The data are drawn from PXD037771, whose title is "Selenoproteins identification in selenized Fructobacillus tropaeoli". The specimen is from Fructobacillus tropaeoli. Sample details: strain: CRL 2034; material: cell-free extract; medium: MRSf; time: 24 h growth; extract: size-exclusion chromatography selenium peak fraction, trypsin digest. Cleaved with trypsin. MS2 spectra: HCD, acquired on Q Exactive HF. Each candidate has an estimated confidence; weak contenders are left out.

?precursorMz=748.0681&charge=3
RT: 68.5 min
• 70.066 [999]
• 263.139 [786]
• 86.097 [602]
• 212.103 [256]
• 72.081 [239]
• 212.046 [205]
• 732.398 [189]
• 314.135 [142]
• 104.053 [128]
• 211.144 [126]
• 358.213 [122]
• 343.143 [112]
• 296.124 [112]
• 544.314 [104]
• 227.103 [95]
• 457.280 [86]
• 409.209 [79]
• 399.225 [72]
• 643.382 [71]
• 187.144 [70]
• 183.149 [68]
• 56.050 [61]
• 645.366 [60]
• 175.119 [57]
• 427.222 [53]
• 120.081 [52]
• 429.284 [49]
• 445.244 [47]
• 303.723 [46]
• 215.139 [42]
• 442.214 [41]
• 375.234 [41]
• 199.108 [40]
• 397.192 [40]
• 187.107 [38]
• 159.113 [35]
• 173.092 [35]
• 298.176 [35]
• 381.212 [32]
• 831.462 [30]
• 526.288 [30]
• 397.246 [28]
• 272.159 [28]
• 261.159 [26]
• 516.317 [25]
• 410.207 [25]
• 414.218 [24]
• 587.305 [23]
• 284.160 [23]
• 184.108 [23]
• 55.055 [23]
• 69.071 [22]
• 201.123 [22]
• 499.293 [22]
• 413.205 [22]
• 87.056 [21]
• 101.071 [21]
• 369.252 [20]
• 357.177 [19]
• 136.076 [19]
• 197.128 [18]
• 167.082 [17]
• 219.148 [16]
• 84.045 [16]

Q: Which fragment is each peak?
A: y(1) +R 175.119, y(3) +SL 375.234, y(6) +GNV 645.366, y(7) +S 732.398, y(8) +V 831.462, y(11)++ +PNM 587.305, b(2) +VS 187.107, b(3) +P 284.160, b(4) +L 397.246, b(5) +F 544.314, b(6) +V 643.382, y(3)-NH3 358.213, y(4)-NH3 457.280, a(2) 159.113, a(4) 369.252, a(5) 516.317, int. PL-CO 183.149, int. PN-CO 184.108, int. VP 197.128, int. PE-CO 199.108, int. SI 201.123, int. PL 211.144, int. PN 212.103, int. PE 227.103, int. LF 261.159, int. PES-H2O 296.124, int. SPL 298.176, int. PES 314.135, int. PNM 343.143, int. VPES 413.205, int. PNMV 442.214, int. SPLF 445.244, immonium P 70.066, immonium V 72.081, immonium E-H2O 84.045, immonium L/I 86.097, immonium N 87.056, immonium M 104.053, immonium F 120.081

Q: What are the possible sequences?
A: VSPLFVPESIPNMVSGNVSLR [confident]

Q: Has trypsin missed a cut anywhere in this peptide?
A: No, none.

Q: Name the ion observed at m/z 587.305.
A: The peak at m/z 587.305 is the ion y(11)++, which here means the last 11 residues (PNMVSGNVSLR), charge 2+.

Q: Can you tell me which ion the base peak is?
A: That peak, m/z 70.066, is immonium P: the immonium ion of proline.